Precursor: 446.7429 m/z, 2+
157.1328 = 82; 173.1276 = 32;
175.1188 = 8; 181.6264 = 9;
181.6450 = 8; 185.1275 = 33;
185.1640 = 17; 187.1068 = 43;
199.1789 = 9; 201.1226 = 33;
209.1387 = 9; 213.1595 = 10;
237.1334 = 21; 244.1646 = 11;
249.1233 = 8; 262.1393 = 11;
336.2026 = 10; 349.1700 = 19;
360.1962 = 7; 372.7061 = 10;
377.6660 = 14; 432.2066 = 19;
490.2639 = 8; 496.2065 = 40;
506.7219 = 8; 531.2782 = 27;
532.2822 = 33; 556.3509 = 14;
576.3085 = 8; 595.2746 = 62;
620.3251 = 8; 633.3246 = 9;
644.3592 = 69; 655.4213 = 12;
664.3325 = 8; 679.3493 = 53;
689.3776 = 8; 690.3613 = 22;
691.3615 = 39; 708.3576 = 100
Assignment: ALLVM[Oxidation]SDK, probability 0.99
Mods: oxidation on M5; Calculated mass: 891.4736 Da; Precursor mass error: -2.6 ppm; Matched intensity: 49%; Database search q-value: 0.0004; Source protein: Fumarate reductase 2 (OSM1, P21375); Residues whose order the peaks leave open: A1-L2, D7-K8
What each peak is: 262.1393 [y2], 349.1700 [y3], 496.2065 [y4], 595.2746 [y5], 708.3576 [y6], 185.1275 [b2], 432.2066 [y4-CH4SO], 531.2782 [y5-CH4SO], 644.3592 [y6-CH4SO], 157.1328 [a2], 360.1962 [internal LVM[Oxidation]]

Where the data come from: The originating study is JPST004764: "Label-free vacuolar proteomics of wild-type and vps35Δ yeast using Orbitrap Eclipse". Organism(s): Saccharomyces cerevisiae. Conditions of this sample: strain: BY4741; material: isolated vacuoles; genotype: vps35 deletion; time: stationary phase. Proteolysis was carried out with trypsin. Instrument: Orbitrap Eclipse, HCD.